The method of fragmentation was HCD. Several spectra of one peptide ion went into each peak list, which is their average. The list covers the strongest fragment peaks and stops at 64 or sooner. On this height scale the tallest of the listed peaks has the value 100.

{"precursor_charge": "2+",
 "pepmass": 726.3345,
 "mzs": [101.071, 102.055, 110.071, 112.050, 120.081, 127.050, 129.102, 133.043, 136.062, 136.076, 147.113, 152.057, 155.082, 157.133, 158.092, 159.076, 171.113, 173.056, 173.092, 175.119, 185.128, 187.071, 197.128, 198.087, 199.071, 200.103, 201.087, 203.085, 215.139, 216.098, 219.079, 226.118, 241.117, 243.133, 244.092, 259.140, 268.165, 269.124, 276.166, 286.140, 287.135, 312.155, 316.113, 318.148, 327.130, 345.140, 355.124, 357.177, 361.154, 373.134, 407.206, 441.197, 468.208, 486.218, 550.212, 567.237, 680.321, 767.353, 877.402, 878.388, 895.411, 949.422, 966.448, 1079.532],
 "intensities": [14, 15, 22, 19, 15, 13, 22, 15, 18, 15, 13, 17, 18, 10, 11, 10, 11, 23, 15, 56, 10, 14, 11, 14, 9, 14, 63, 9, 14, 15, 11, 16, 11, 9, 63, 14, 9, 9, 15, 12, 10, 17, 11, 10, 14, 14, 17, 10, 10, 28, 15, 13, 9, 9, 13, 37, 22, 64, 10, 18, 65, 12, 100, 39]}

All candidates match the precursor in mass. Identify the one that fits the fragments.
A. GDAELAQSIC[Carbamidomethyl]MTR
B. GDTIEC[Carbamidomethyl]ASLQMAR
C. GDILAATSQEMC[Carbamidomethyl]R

A, namely GDAELAQSIC[Carbamidomethyl]MTR. Ion matches (b and y): 13 for A, 2 for B and 3 for C.

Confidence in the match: high
What each peak is: 101.071 [immonium Q] | 102.055 [immonium E] | 133.043 [immonium C(cam)] | 157.133 [internal LA-CO] | 158.092 [y1-NH3] | 159.076 [internal DA-CO] | 173.056 [b2] | 173.092 [internal AE-CO] | 175.119 [y1] | 185.128 [internal LA] | 187.071 [internal DA] | 200.103 [internal AQ] | 201.087 [internal AE] | 215.139 [internal EL-CO] | 216.098 [a3] | 243.133 [internal EL] | 244.092 [b3] | 259.140 [y2-NH3] | 269.124 [internal AQS-H2O] | 276.166 [y2] | 287.135 [internal AQS] | 316.113 [internal DAE] | 345.140 [a4] | 355.124 [b4-H2O] | 361.154 [internal SIC[Carbamidomethyl]] | 373.134 [b4] | 407.206 [y3] | 468.208 [b5-H2O] | 486.218 [b5] | 550.212 [y4-NH3] | 567.237 [y4] | 680.321 [y5] | 767.353 [y6] | 877.402 [y7-H2O] | 878.388 [y7-NH3] | 895.411 [y7] | 949.422 [y8-NH3] | 966.448 [y8] | 1079.532 [y9]